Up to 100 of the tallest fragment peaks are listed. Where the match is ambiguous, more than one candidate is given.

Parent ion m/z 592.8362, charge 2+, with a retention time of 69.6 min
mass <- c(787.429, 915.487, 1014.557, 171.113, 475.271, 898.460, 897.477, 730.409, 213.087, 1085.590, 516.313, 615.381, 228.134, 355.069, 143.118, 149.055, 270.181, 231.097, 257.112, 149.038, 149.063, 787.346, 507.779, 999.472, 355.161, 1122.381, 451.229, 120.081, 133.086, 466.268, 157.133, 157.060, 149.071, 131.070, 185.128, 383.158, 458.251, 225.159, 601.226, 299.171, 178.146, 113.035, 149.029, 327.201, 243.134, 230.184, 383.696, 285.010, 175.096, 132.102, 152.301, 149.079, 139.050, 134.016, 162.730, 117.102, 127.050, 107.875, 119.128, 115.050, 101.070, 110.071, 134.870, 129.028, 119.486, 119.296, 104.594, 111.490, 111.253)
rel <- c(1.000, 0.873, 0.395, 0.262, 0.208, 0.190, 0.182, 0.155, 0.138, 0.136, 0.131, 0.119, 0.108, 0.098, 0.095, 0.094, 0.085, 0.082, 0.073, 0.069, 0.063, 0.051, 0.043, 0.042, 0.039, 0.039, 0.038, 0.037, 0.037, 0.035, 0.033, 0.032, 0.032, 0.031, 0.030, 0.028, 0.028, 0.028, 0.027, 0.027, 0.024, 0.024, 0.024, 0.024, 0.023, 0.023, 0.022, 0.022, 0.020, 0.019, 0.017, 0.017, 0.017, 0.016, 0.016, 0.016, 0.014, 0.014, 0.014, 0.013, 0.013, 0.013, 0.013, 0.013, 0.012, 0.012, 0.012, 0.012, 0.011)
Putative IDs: {"VAVQGDVVREL": 0.99}
Modifications: none | Elemental formula: C51H89N15O17 | Cleavages seen: 8 of 10 | From protein: Bifunctional glutamate/proline--tRNA ligase (EPRS1, P07814) | Organism: Homo sapiens
Ions assigned:
101.070,immonium Q
132.102,y1
143.118,a2
171.113,b2
228.134,int. VQ
243.134,y2-H2O
270.181,b3
299.171,int. AVQ
458.251,y8(2+)
507.779,y9(2+)
516.313,y4
615.381,y5
730.409,y6
787.429,y7
897.477,y8-H2O
898.460,y8-NH3
915.487,y8
1014.557,y9
1085.590,y10

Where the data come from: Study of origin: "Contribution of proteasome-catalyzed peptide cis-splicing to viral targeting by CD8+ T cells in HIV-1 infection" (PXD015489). Biological source: Homo sapiens. Experimental condition: strain: CD4.221 HLA-C*03:03 transfectant; material: B cell line cells; treatment: HIV-1 NL4-3 infection; extract: HLA class I-bound peptides (W6/32 immunoprecipitation). There was no protease digestion in this experiment. The data come from Orbitrap Fusion Lumos.